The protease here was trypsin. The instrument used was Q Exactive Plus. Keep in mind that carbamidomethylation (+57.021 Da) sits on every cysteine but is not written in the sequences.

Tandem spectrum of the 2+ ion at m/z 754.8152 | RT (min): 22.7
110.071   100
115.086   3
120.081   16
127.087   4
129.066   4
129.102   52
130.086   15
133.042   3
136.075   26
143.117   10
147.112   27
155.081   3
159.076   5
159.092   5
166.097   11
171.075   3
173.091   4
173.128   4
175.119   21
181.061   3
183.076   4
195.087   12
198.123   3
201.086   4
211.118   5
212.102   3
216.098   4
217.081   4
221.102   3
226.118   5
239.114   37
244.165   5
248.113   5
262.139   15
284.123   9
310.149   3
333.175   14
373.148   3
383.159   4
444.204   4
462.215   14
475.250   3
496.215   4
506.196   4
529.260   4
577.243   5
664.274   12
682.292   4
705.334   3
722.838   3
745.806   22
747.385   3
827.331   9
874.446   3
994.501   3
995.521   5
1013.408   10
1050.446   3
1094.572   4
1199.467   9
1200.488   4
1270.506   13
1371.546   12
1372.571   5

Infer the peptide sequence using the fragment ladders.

Neutral mass 1507.616 Da (precursor m/z 754.8152, 2+).

Beginning at water plus a proton (19.018), read the y ions from the C-terminus:
y1 147.112: +128.094 = K
y2 262.139: +115.027 = D
y3 333.175: +71.036 = A
y4 462.215: +129.040 = E
y5 577.243: +115.028 = D
y6 664.274: +87.031 = S
y7 827.331: +163.057 = Y
y8 1013.408: +186.077 = W
y10 1199.467: +186.059 = possibly A + D, or E + G
y11 1270.506: +71.039 = A
y12 1371.546: +101.040 = T
The whole peptide (MH+) lies 137.08 above the last y ion, matching H

Reading the b ions from the N-terminus, with a proton (1.007) as the start:
b2 239.114: +238.107 = possibly H + T
b3 310.149: +71.035 = A
b? 496.215: +186.066 = possibly W, or A + D, or E + G
b? 682.292: +186.077 = W

What the steps support is HTA(186.066 Da)WYSDEADK; they leave the rest open.

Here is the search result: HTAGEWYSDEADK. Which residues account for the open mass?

186.066 Da is GE, whose residues add up to 186.064.
Whole peptide: calculated 1507.622 Da, measured 1507.616.

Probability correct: 0.99
Peak identities:
  110.071 imm. H
  129.066 internal AG
  129.102 y1-18
  130.086 y1-17
  136.075 imm. Y
  147.112 y1
  155.081 internal TA-18
  159.092 imm. W
  173.091 internal TA
  183.076 internal EA-18
  201.086 internal EA
  211.118 a2
  221.102 b2-18
  239.114 b2
  262.139 y2
  310.149 b3
  333.175 y3
  373.148 internal GEW
  444.204 y4-18
  462.215 y4
  496.215 b5
  577.243 y5
  664.274 y6
  682.292 b6
  745.806 precursor-18^2+
  827.331 y7
  1013.408 y8
  1199.467 y10
  1270.506 y11
  1371.546 y12